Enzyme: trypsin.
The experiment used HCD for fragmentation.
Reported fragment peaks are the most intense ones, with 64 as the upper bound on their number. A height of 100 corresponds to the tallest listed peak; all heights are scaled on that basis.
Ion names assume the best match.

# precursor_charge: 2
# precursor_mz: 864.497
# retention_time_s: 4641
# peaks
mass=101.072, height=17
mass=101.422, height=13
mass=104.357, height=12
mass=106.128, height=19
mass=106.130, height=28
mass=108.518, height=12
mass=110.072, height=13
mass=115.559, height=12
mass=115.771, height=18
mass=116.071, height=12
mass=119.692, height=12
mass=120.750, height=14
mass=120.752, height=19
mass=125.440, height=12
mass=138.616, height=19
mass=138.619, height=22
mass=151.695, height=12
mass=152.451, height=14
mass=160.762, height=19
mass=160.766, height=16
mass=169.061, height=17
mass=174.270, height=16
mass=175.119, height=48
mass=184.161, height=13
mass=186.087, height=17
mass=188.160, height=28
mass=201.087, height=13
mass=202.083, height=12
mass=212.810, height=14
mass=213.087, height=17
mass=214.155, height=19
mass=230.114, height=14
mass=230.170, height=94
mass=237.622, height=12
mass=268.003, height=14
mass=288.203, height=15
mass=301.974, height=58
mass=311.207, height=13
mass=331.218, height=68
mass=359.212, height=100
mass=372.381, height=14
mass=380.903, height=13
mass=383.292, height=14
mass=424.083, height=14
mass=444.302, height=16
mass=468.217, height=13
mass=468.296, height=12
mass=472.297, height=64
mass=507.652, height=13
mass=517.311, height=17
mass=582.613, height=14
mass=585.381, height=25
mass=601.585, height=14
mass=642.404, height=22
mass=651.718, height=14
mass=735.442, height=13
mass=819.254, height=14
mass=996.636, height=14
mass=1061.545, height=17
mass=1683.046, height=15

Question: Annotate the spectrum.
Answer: {"y1": 175.119, "y2": 288.203, "y4": 517.311, "b1": 359.212, "b2": 472.297, "b3": 585.381, "b4": 642.404, "a1": 331.218, "a2": 444.302, "Imm-Q": 101.072, "intact tag": 230.170}

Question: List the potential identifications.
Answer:
1. [+229.1629]-ELLGQQLAETQIR [almost certain, 99%]